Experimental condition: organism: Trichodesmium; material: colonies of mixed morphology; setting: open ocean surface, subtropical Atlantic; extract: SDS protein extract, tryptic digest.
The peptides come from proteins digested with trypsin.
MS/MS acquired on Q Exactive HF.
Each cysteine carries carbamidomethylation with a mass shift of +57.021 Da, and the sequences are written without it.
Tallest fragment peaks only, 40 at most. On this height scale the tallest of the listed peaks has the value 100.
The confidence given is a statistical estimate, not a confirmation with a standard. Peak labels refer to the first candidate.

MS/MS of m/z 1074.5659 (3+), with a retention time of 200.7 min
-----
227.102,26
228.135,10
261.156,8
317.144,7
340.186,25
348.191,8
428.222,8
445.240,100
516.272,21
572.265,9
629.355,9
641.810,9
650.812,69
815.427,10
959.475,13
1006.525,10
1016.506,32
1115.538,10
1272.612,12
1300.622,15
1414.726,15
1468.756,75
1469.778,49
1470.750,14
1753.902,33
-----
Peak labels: y2 (261.156), y3 (348.191), y4 (445.240), y5 (516.272), y6 (629.355), y8 (815.427), y10 (959.475), y11 (1016.506), y15 (1468.756), b11 (1115.538), b13 (1300.622), b13^2+ (650.812), b18 (1753.902), y4-NH3 (428.222), b13-H2O^2+ (641.810), internal-PE (227.102), internal-LN (228.135), internal-SGAT (317.144), internal-LPE (340.186)
Call: DATRNQSGATLNAIAGVLPELIGGSADLAPSNK
How sure: 90%
Mods: none
Formula: C136H229N41O49
Precursor error: +2.2 ppm
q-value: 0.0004
Observed mass: 3220.676 Da